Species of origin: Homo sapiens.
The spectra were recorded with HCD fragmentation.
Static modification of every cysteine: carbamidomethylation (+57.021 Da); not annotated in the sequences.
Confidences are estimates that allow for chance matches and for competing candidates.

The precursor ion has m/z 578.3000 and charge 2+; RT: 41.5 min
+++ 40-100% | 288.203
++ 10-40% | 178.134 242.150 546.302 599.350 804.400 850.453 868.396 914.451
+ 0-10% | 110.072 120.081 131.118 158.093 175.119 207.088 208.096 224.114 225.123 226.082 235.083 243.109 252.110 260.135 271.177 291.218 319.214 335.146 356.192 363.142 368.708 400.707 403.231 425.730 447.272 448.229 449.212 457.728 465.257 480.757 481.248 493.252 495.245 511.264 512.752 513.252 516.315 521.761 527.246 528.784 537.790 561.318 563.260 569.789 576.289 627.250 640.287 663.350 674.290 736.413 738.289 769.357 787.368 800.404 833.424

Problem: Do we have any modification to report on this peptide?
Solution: Yes. Modification entry: oxidation on M5.

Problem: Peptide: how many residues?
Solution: 9 amino acid residues.

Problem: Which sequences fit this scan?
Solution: LQNHM[+15.9949]LDLR, probability 99%

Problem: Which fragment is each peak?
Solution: 288.203 (y2), 546.302 (precursor-64^2), 850.453 (y7-64), 804.400 (b7-64), 242.150 (b2), 914.451 (y7), 868.396 (b7), 599.350 (y5-64), 175.119 (y1), 736.413 (y6-64), 110.072 (imm H), 516.315 (y4), 225.123 (b2-17), 465.257 (a4), 663.350 (y5), 224.114 (int NH-28), 425.730 (y7-64^2), 271.177 (y2-17), 800.404 (y6), 457.728 (y7^2), 449.212 (y7-17^2), 493.252 (b4), 252.110 (int NH), 403.231 (y3), 243.109 (int QN), 356.192 (b3), 400.707 (y6^2), 569.789 (precursor-17^2), 512.752 (y8-18^2), 576.289 (b5-64), 368.708 (y6-64^2), 640.287 (b5), 158.093 (y1-17), 521.761 (y8^2)

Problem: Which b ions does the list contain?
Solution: b2, b3, b4, b5 and b7.

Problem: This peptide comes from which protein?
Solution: Glucokinase regulatory protein (GCKR, Q14397), residues 501 to 509.

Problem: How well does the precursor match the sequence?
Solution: The calculated m/z comes out at 578.3006, for an error of -1.0 ppm.